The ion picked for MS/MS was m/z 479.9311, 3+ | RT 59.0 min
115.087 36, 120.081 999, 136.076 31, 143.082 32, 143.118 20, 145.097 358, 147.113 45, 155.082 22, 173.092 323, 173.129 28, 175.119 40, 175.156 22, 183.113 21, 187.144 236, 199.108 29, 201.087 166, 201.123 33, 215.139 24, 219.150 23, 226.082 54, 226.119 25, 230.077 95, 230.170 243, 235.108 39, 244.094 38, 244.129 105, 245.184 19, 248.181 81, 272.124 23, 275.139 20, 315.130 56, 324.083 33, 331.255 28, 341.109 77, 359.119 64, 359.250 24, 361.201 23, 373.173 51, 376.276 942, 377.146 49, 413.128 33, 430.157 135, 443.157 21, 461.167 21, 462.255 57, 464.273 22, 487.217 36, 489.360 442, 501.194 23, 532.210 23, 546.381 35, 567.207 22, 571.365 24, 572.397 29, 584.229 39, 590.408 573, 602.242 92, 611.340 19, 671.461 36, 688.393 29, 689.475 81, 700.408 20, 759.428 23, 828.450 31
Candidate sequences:
  TAAENDFVTLK(tmt), very strong, 99%
Modified residues: a TMT 6/10/11-plex tag on K11 | Share of listed intensity explained: 87% | Bonds covered: 9 of 10 | From protein: Keratin, type II cytoskeletal 2 epidermal (KRT2, P35908) | Residues: 276-286 | Observed mass: 1436.771 Da | Stretches of unproven order: T1-A2
Marked peaks:
* 115.09 = int AA-CO
* 120.08 = imm. F
* 143.08 = int AA
* 145.10 = a2+
* 155.08 = b2-H2O+
* 173.09 = b2+
* 173.13 = int VT-CO
* 183.11 = int VT-H2O
* 187.14 = int TL-CO
* 201.09 = int AE
* 201.12 = int VT
* 215.14 = int TL
* 226.08 = int EN-H2O
* 226.12 = b3-H2O+
* 230.08 = int ND
* 230.17 = cleaved tag
* 244.09 = int EN
* 244.13 = b3+
* 245.18 = y2++
* 272.12 = int AAE
* 315.13 = int AEN
* 341.11 = int END-H2O
* 359.12 = int END
* 359.25 = y1-NH3+
* 373.17 = b4+
* 376.28 = y1+
* 377.15 = int NDF
* 430.16 = int AEND
* 487.22 = b5+
* 489.36 = y2+
* 572.40 = y3-H2O+
* 584.23 = b6-H2O+
* 590.41 = y3+
* 602.24 = b6+
* 671.46 = y4-H2O+
* 689.48 = y4+

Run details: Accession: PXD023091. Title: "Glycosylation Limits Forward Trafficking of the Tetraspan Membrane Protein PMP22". The sample is from Homo sapiens. The digesting enzyme was trypsin. The technique used to fragment the peptides was HCD.